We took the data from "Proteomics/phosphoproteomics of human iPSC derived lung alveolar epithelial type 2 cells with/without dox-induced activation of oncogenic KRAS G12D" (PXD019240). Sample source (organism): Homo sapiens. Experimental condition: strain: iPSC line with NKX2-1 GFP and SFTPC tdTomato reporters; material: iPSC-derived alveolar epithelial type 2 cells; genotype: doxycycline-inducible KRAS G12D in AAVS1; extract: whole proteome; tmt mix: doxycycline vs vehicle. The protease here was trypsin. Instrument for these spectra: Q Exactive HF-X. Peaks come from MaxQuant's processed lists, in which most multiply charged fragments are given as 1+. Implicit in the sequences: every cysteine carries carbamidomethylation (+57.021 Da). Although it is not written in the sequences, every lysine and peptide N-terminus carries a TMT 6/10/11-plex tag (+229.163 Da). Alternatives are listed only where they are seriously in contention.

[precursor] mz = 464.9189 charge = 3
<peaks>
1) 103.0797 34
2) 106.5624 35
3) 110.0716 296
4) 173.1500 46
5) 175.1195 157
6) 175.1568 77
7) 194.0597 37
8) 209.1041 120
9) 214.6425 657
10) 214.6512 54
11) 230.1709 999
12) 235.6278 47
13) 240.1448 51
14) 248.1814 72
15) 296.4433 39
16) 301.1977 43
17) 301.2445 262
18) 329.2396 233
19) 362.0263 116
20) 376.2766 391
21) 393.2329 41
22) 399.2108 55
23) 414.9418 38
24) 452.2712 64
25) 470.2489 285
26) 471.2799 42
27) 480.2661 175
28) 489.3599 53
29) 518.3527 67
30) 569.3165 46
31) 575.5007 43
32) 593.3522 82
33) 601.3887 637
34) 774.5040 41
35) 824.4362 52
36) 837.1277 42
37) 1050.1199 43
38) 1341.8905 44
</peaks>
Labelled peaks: 175.12 y1; 399.21 y3; 470.25 y4; 235.63 y4 2+; 569.32 y5; 393.23 b1; 480.27 b2; 593.35 b3; 824.44 b6; 452.27 a2; 110.07 immonium H; 230.17 whole tag
Peptide call: YSLSGSVAHSR 99%
Formula: C57[13C]4H98N17[15N]O19
Calculated monoisotopic mass: 1391.7360 Da
Mass error: -0.8 ppm
Cleavages seen: 7 of 10
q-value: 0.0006
Species: Homo sapiens
Order taken from the database: S4-S6, H9-S10